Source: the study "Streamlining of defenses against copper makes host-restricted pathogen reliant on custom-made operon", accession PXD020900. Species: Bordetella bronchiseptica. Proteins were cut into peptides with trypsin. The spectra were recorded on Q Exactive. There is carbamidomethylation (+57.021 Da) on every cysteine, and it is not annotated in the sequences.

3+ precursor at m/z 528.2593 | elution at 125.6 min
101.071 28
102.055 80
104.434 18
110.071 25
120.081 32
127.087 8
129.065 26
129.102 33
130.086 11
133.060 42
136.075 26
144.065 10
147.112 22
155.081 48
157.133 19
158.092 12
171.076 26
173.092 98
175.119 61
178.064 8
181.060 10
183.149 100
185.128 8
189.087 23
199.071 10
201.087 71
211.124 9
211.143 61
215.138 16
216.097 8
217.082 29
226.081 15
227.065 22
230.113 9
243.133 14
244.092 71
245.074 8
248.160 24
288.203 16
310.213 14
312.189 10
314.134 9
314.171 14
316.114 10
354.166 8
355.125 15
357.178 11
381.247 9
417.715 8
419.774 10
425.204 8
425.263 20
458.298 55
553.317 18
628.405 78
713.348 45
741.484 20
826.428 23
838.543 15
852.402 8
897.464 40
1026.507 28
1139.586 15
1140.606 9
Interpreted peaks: {"173.09": "a2", "102.06": "Imm-E", "201.09": "b2", "175.12": "y1", "713.35": "y5", "897.46": "y7", "101.07": "Imm-Q", "1026.51": "y8", "110.07": "Imm-H", "826.43": "y6", "425.26": "y3", "553.32": "y4", "288.20": "y2", "1139.59": "y9", "314.17": "LEA internal", "158.09": "y1-NH3", "357.18": "y5++", "316.11": "b3", "852.40": "b8-H2O"}
Leading candidate: AEDQLEALCQHIR
Confidence in the match: very high, 99%
Chemical formula: C65H107N21O23S | Calculated monoisotopic mass: 1581.7569 Da | Precursor error: -0.5 ppm | Cleavages seen: 11 of 12 | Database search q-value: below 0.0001 | Protein match: Orotidine 5'-phosphate decarboxylase (pyrF, Q7WNS8) | Location: 70-82 | Organism: Bordetella bronchiseptica | Order taken from the database: A1-E2